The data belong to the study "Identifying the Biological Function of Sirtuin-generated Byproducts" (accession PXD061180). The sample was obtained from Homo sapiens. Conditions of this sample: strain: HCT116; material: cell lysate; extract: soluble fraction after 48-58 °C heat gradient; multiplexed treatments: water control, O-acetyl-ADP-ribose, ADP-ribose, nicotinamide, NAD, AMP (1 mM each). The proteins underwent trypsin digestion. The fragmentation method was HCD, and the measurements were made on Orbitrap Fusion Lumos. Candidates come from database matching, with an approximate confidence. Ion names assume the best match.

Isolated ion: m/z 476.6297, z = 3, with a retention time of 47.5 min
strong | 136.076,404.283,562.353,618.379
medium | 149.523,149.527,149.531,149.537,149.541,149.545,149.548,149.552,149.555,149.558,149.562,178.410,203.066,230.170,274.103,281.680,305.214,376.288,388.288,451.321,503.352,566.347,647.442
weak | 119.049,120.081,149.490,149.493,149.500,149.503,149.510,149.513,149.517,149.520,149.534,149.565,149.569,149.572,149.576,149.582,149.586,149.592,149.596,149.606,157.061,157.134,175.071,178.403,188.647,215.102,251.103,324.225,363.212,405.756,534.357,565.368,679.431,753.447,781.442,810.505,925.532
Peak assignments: y1 +K[+304.2071] = 451.321, y2 +T[-18.0106] = 534.357, y3 +L = 647.442, y3++ = 324.225, y4 +Y = 810.505, y4++ = 405.756, y5 +D = 925.532, b1 +[+304.2071]-V = 404.283, b2 +V = 503.352, b3 +D = 618.379, b4 +Y = 781.442, a1 = 376.288, a4 = 753.447, internal VD = 215.102, imm Y = 136.076, tag ion = 305.214
Match: [+304.2071]-VVDYLT[-18.0106]K[+304.2071] (90%)
PTMs: a TMTpro tag on the N-terminus, dehydration on T6 and a TMTpro tag on K7
Elemental formula: C55[13C]14H112N10[15N]4O17
Precursor mass error: -0.6 ppm
Explained intensity: 44%
Bond coverage: 6 of 6
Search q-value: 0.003
Species: Homo sapiens
Observed mass: 1426.867 Da
Order not fixed by the main ion series: none